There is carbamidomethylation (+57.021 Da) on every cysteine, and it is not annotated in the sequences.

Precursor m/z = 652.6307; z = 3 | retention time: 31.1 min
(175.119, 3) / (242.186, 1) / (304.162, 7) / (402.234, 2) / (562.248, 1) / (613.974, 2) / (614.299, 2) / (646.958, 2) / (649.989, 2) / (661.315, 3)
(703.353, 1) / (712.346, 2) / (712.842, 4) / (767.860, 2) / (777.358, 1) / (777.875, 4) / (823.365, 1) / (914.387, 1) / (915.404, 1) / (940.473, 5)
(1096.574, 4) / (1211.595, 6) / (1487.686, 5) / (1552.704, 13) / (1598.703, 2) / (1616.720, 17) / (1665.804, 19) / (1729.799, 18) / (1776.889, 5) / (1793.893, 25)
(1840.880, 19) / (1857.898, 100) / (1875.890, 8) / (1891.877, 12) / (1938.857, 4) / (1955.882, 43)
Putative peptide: KLEM(ox)EDRPLS(ph)VEEER
Match confidence: 99%
Not ruled out: none
Modifications: oxidation on M4 and phosphorylation on S10; Elemental formula: C77H131N22O33PS; Theoretical neutral mass: 1954.8707 Da; Precursor error: -0.2 ppm; Bond coverage: 6 of 14; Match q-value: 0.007; Precursor neutral mass: 1954.870 Da; Residues the ladder does not order: E3-S10
Fragment ions:
y1	175.119
b2	242.186
y2	304.162
y4	562.248
p-NH3+++	646.958
y5	661.315
b13-H3PO4++	777.875
y14++	914.387
y8-H3PO4	940.473
y9-H3PO4	1096.574
y10-H3PO4	1211.595
y12-H3PO4	1487.686
y13-H3PO4	1616.720
y14-H3PO4	1729.799
p	1955.882

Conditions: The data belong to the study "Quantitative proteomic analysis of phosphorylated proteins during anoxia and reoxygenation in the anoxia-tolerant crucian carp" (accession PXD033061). Species of origin: Carassius carassius. Conditions of this sample: material: brain; extract: phosphopeptides (TiO2 enrichment). Enzyme: trypsin. The instrument in this experiment was Q Exactive.